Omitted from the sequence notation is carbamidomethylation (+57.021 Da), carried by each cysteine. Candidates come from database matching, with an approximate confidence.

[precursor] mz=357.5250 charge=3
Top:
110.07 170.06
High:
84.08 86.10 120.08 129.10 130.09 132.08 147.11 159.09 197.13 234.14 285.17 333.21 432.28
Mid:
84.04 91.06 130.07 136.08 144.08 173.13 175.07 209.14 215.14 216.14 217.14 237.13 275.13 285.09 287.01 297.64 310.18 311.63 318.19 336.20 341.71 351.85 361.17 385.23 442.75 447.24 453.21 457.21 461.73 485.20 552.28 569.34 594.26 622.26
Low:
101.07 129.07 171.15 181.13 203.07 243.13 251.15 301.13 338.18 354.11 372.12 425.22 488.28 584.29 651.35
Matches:
1. WDSIHVVSK	confident
Precursor mass error: -2.3 ppm
Bonds covered: 8 of 8
Source protein: Maltodextrin phosphorylase (malP, D8DWT3)
Protein positions: 741-749
Residues whose order the peaks leave open: none
Fragment annotation: 147.11 y1+; 234.14 y2+; 333.21 y3+; 432.28 y4+; 569.34 y5+; 285.17 y5++; 341.71 y6++; 385.23 y7++; 442.75 y8++; 129.10 y1-H2O+; 130.09 y1-NH3+; 216.14 y2-H2O+; 351.85 precursor-NH3+++; 336.20 int. HVV; 338.18 int. SIH; 453.21 int. DSIH; 84.08 imm(K-NH3); 86.10 imm(L/I); 110.07 imm(H); 159.09 imm(W)

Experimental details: The biological source of the sample is Segatella baroniae B14. Conditions of this sample: strain: B14; material: cells; medium: M2-B. Proteolysis: trypsin. The instrument in this experiment was Q Exactive HF; ions were fragmented by HCD.